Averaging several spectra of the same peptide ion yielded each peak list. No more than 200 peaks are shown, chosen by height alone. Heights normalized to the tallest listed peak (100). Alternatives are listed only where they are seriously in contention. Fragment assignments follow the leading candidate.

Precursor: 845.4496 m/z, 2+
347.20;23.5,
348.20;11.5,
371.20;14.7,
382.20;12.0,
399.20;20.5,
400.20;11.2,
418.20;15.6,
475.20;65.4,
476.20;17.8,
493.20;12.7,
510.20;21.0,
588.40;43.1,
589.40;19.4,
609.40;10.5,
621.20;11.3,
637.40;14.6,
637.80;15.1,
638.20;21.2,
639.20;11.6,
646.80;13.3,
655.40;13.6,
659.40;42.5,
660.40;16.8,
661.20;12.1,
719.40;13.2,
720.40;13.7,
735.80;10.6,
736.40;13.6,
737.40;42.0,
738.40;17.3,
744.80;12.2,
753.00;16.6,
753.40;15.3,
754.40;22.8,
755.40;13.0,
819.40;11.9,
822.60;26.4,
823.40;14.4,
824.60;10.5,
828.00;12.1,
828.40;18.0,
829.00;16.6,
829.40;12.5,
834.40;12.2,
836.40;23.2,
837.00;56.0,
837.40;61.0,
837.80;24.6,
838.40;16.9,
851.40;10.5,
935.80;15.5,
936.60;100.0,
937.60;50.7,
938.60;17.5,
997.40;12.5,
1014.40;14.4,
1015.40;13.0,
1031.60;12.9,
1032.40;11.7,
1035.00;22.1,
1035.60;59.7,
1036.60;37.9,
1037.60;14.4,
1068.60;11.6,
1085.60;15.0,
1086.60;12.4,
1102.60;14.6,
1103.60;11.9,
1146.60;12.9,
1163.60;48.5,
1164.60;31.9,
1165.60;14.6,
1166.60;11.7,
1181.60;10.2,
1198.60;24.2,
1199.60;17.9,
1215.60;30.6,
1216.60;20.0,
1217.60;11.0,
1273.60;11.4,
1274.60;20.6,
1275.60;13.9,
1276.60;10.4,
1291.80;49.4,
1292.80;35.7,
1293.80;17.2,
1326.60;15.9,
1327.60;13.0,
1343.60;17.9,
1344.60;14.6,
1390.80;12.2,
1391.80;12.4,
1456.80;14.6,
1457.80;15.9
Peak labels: 347.20 y3, 371.20 a4, 382.20 b4-NH3, 399.20 b4, 418.20 y4, 475.20 y5, 476.20 y5 13C, 510.20 b5-NH3, 588.40 y6, 589.40 y6 13C, 637.40 b6-H2O or y12-H2O++, 655.40 b6, 659.40 y7, 660.40 y7 13C, 736.40 b7-H2O, 737.40 b7-NH3, 738.40 b7-NH3 13C, 753.00 y14++, 754.40 b7, 755.40 b7 13C, 822.60 y8, 823.40 y8 13C, 836.40 precursor-H2O++, 837.40 precursor-NH3++, 851.40 b8-NH3, 936.60 y9, 937.60 y9 13C, 1031.60 b9, 1035.60 y10, 1036.60 y10 13C, 1102.60 b10, 1103.60 b10 13C, 1146.60 y11-NH3, 1163.60 y11, 1164.60 y11 13C, 1198.60 b11-NH3, 1199.60 b11-NH3 13C, 1215.60 b11, 1216.60 b11 13C, 1291.80 y12, 1292.80 y12 13C, 1343.60 b13, 1344.60 b13 13C, 1390.80 y13, 1391.80 y13 13C, 1456.80 b14, 1457.80 b14 13C
Possible identities: {"GQNVQQVNYAIGALSK": "99%"}
Mods: none | Bond coverage: 13 of 15 | Order not fixed by the main ion series: G1-Q2, S15-K16

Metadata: The material is from Danio rerio. MS2 fragmentation method: CID. Fragment masses are of low resolution, good to about 0.5 m/z.